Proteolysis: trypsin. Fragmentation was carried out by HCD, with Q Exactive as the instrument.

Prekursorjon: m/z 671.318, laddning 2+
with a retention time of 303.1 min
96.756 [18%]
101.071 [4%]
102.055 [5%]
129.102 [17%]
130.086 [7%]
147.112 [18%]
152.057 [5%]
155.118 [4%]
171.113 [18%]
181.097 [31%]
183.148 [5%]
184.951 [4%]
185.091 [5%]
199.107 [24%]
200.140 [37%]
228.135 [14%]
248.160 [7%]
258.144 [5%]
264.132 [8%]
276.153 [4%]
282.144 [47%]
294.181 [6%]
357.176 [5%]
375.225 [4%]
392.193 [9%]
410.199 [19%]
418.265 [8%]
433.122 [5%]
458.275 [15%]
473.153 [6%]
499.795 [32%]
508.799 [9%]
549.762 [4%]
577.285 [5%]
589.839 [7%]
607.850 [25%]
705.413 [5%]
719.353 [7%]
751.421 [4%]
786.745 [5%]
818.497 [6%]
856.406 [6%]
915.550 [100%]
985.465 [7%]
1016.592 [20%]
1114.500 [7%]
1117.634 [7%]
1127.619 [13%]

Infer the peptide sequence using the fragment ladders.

Converting the precursor at m/z 671.318 (2+) to neutral mass gives 1340.621 Da.

y ions read from the C-terminal end; the starting point is water plus a proton (19.018):
y1 147.112: +128.094 = K
y2 276.153: +129.041 = E
y3 375.225: +99.072 = V
y5 577.285: +202.060 = possibly A + M, or D + S
y7 719.353: +142.068 = a gap consistent with A + A
y8 856.406: +137.053 = H
y9 985.465: +129.059 = E
y10 1114.500: +129.035 = E
From the last y ion to the intact peptide (MH+): 227.13 = possibly A + R, or L/I + N, or Q + V

We read the b series from the N-terminus, starting from a proton (1.007):
b2 228.135: +227.128 = possibly A + R, or L/I + N, or Q + V
b3 357.176: +129.041 = E

From these steps alone: [227.128 Da]EEH[142.068 Da][202.060 Da]VEK.

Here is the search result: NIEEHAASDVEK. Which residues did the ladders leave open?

NI accounts for the 227.128 gap (calc. 227.127).
AA accounts for the 142.068 gap (calc. 142.074).
SD accounts for the 202.060 gap (calc. 202.059).
Peptide mass: 1340.621 Da (calculated).

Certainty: 0.99
Interpreted peaks:
* 102.06 = imm(E)
* 129.10 = y1-18
* 130.09 = y1-17
* 147.11 = y1
* 200.14 = a2
* 228.14 = b2
* 258.14 = y2-18
* 276.15 = y2
* 357.18 = b3
* 375.23 = y3
* 577.29 = y5
* 719.35 = y7
* 856.41 = y8
* 985.47 = y9
* 1114.50 = y10
Further peaks fit a co-eluting peptide: GAPTTPLTSVAVTK [z=2] - y2 248.16, y4 418.27, y7 705.41, y8 818.50, y9 915.55, y10 1016.59